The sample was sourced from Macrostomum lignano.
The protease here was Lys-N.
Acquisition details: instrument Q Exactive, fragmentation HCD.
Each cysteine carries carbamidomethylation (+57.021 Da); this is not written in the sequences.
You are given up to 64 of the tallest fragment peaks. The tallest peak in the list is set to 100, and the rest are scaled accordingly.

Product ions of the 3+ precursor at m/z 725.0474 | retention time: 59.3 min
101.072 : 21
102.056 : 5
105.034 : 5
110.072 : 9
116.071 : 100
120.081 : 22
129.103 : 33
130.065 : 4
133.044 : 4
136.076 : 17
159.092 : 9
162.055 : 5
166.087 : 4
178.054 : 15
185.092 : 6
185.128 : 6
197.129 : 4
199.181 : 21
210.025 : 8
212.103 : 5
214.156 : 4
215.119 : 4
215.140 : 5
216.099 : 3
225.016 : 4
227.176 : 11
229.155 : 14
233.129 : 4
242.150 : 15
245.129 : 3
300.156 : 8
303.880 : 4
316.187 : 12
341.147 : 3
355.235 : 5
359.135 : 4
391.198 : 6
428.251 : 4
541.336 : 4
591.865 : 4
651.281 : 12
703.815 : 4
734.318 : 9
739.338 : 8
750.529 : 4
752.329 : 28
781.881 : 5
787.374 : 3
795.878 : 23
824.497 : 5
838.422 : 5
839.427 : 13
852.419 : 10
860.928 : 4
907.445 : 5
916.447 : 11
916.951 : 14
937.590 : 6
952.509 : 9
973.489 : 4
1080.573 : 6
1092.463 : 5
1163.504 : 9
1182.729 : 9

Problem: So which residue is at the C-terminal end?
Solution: It is proline (P).

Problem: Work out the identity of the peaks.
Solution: 116.07 (y1 +P); 229.16 (y2 +L); 541.34 (y10²⁺); 391.20 (b3 +KFD); 651.28 (b5 +EM); 752.33 (b6 +T); 1092.46 (b9 +PNE); 1163.50 (b10 +A); 703.82 (b12²⁺ +KD); 739.34 (b13²⁺ +A); 795.88 (b14²⁺ +L); 852.42 (b15²⁺ +L); 916.45 (b16²⁺ +Q); 734.32 (b6-H2O); 907.45 (b16-H2O²⁺); 185.13 (int(AL)); 199.18 (int(LL-CO)); 212.10 (int(PN)); 214.16 (int(LQ-CO)); 227.18 (int(LL)); 242.15 (int(LQ)); 300.16 (int(DAL)); 341.15 (int(PNE)); 355.24 (int(LLQ)); 428.25 (int(KDAL)); 101.07 (imm(Q)); 102.06 (imm(E)); 120.08 (imm(F)); 916.95 (b16²⁺+i)

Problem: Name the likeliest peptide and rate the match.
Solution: KFDEMTPNEAKDALLQLLP
Confidence in the match: 99%

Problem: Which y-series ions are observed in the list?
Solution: y1, y2 and y10.

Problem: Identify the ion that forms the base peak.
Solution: m/z 116.071 is y1: the last residue (P), charge 1+.

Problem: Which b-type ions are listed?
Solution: b3, b5, b6, b9, b10, b12, b13, b14, b15 and b16.